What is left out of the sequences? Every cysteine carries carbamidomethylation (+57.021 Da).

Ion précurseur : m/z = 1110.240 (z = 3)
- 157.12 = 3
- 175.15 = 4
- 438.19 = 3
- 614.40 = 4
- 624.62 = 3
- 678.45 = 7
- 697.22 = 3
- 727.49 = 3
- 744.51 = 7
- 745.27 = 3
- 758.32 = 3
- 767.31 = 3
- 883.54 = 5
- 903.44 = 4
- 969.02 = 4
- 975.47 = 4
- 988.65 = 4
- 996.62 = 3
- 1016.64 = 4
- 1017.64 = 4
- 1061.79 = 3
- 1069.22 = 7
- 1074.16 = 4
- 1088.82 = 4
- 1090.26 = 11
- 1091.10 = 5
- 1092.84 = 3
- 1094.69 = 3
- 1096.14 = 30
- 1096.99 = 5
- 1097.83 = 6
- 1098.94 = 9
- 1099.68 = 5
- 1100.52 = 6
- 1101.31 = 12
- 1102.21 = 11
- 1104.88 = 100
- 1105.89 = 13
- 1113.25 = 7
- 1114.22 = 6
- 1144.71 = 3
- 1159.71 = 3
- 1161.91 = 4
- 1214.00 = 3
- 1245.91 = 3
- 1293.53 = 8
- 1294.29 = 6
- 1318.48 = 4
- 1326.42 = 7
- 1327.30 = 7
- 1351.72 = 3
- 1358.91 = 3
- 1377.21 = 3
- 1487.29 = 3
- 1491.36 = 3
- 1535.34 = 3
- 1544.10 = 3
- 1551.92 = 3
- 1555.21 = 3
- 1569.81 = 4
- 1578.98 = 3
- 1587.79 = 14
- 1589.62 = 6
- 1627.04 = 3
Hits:
1. RSIYGTPQIQTFSASSAGTQAYIRPLGQSSR (confidence 90%)
Modifications: none | Chemical formula: C144H230N44O47 | Theoretical neutral mass: 3327.6960 Da | Share of listed intensity explained: 15% | Bond coverage: 6 of 30 | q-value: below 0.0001 | Source protein: Alveolin domain containing intermediate filament IMC15 (ALV5, A0A125YIK3) | Residues: 155-185 | Neutral mass: 3327.698 Da | Order not fixed by the main ion series: R1-T6, P7-Q8, T11-R24, P25-S30
Assignments: y1+ = 175.15 | y7+ = 744.51 | y25++ = 1326.42 | b6+ = 678.45 | b8+ = 903.44 | b9+ = 1016.64 | b10+ = 1144.71 | y1-H2O+ = 157.12 | y8-NH3+ = 883.54 | y9-NH3+ = 996.62 | y10-NH3+ = 1159.71 | y15-NH3+ = 1587.79

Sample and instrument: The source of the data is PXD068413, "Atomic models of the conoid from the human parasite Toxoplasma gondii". Source organism: Toxoplasma gondii. Peptides were produced with trypsin as the protease. Spectra from Orbitrap Eclipse. The fragment scans are low resolution (about ±0.5 m/z).